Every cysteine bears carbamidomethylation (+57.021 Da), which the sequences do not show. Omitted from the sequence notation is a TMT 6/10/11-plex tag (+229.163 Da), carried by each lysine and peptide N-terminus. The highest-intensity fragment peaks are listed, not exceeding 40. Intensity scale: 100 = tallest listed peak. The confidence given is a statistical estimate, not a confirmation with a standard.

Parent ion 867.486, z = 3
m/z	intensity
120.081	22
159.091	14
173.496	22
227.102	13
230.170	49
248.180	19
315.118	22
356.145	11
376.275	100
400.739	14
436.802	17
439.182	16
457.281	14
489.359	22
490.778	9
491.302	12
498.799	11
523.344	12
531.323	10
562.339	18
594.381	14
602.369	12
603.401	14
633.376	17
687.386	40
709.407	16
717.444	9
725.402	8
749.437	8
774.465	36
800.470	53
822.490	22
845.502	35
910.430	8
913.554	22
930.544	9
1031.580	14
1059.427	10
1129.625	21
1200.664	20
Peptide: LSQEILTDALQQWAGNNIK, very high
Mods: only the fixed ones | Molecular formula: C110[13C]8H192N28[15N]2O35 | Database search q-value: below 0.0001 | Organism: Sus scrofa
Marked peaks: 376.275 = y1+ | 489.359 = y2+ | 603.401 = y3+ | 717.444 = y4+ | 774.465 = y5+ | 845.502 = y6+ | 1031.580 = y7+ | 687.386 = b4+ | 800.470 = b5+ | 913.554 = b6+ | 1129.625 = b8+ | 1200.664 = b9+ | 159.091 = imm. W | 230.170 = whole tag

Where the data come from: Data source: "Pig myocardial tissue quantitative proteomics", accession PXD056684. The analysed material came from Sus scrofa domesticus. Experimental condition: strain: Large White; material: myocardial tissue. Proteolytic enzyme: trypsin. Which instrument and fragmentation? Orbitrap Fusion and HCD.